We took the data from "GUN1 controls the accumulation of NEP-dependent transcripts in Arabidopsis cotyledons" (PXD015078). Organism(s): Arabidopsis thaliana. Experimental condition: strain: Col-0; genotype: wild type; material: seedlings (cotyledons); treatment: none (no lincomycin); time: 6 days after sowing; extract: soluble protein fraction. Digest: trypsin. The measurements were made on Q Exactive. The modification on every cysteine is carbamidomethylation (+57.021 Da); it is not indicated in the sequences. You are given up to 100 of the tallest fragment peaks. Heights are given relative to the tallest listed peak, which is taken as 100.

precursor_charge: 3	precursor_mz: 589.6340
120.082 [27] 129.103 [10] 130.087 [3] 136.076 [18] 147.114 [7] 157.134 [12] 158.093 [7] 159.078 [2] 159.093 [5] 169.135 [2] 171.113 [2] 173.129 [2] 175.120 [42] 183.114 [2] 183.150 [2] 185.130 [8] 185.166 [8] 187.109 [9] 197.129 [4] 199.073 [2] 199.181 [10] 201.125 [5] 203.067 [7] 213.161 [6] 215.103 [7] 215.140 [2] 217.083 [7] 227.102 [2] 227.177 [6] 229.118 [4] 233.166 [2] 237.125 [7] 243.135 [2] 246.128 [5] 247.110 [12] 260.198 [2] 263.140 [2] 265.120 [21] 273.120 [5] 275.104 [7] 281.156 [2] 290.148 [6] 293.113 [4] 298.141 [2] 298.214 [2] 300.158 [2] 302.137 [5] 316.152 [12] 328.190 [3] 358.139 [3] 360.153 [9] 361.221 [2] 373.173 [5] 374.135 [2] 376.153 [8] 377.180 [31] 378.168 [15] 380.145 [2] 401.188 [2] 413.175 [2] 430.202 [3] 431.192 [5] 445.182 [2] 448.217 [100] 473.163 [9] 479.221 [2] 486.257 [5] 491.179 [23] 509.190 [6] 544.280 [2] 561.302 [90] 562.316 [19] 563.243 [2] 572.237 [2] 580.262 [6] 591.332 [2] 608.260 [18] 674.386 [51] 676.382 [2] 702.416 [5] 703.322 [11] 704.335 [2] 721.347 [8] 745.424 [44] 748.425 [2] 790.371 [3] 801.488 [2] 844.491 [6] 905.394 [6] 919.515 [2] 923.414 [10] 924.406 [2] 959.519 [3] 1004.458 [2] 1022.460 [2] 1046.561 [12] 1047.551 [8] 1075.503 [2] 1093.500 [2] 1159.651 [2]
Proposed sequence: EYTDVISDVALLASDR
How sure: 99%
Elemental formula: C76H123N19O29 | Calculated monoisotopic mass: 1765.8734 Da | Share of listed intensity explained: 77% | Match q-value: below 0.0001 | Source protein: Aminopeptidase P1 (APP1, F4JQH3) | Taxon: Arabidopsis thaliana | Precursor neutral mass: 1765.880 Da | Stretches of unproven order: E1-Y2, T3-D4
Assigned peaks:
136.076  Y immonium
157.134  int. AL-CO
158.093  y1-NH3
159.078  int. AS
171.113  int. VA
173.129  int. IS-CO
175.120  y1
183.114  int. IS-H2O
185.130  int. AL
185.166  int. VI-CO
187.109  int. DV-CO
199.073  int. TD-H2O
199.181  int. LL-CO
201.125  int. IS
203.067  int. SD
213.161  int. VI
215.103  int. DV
217.083  int. TD
227.177  int. LL
265.120  a2
273.120  y2-NH3
275.104  b2-H2O
281.156  y5++
290.148  y2
293.113  b2
298.141  int. TDV-H2O
298.214  int. ALL
302.137  int. SDV
316.152  int. TDV
328.190  int. DVI
360.153  y3-NH3
373.173  int. SDVA
376.153  b3-H2O
377.180  y3
380.145  int. YTD
430.202  y4-H2O
431.192  y4-NH3
448.217  y4
491.179  b4-H2O
509.190  b4
544.280  y5-NH3
561.302  y5
580.262  a5
608.260  b5
674.386  y6
721.347  b6
745.424  y7
790.371  b7-H2O
844.491  y8
905.394  b8-H2O
923.414  b8
959.519  y9
1004.458  b9-H2O
1022.460  b9
1046.561  y10
1075.503  b10-H2O
1093.500  b10
1159.651  y11